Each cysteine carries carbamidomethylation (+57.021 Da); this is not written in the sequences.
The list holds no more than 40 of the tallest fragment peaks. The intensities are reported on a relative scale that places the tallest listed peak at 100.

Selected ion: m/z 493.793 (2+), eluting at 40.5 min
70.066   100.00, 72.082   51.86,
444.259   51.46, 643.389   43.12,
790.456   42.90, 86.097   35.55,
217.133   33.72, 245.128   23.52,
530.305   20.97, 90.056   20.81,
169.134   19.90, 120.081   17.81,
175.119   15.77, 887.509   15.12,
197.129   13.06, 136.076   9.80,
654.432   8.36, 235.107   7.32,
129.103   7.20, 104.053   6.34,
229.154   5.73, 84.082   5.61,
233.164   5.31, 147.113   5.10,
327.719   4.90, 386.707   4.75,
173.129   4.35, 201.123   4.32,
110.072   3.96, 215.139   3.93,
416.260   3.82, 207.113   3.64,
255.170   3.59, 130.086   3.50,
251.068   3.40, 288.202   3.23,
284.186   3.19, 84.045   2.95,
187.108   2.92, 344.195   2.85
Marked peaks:
175.119,y1
288.202,y2
416.260,y3
530.305,y4
643.389,y5
790.456,y6
887.509,y7
444.259,y7++
197.129,b2
344.195,b3
169.134,a2
217.133,int PF-CO
245.128,int PF
70.066,P immonium
72.082,V immonium
84.045,Q-NH3 immonium
86.097,L/I immonium
120.081,F immonium
Proposed peptide: VPFINQLR, 99%
Molecular formula: C46H75N13O11
Calculated mass: 985.5709 Da
Explained intensity: 80%
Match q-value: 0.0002
Taxon: Myxococcus xanthus
Neutral mass: 985.571 Da
Order not shown by the fragments: none

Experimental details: The sample analysed here came from Myxococcus xanthus DK 1622. Conditions of this sample: strain: DK1622 derivative. Digestion of the proteins employed trypsin. The instrument in this experiment was Q Exactive.